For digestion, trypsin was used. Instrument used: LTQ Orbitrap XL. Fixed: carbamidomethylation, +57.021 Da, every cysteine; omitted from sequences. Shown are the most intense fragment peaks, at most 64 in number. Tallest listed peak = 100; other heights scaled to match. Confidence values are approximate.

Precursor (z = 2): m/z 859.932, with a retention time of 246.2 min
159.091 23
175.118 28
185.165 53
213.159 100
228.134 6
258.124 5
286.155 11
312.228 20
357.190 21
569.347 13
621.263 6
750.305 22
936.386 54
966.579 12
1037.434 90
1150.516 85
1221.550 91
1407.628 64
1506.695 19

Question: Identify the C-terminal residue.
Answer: R (arginine).

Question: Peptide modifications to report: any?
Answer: No, nothing to report.

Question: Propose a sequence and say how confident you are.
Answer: LVVWALTWEEAMDR
P(correct): 99%

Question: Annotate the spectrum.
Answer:
| m/z | ion |
|---|---|
| 175.118 | y1 |
| 621.263 | y5 |
| 750.305 | y6 |
| 936.386 | y7 |
| 1037.434 | y8 |
| 1150.516 | y9 |
| 1221.550 | y10 |
| 1407.628 | y11 |
| 1506.695 | y12 |
| 213.159 | b2 |
| 312.228 | b3 |
| 569.347 | b5 |
| 185.165 | a2 |
| 258.124 | int. WA |
| 286.155 | int. VW |
| 357.190 | int. VWA |
| 159.091 | Imm-W |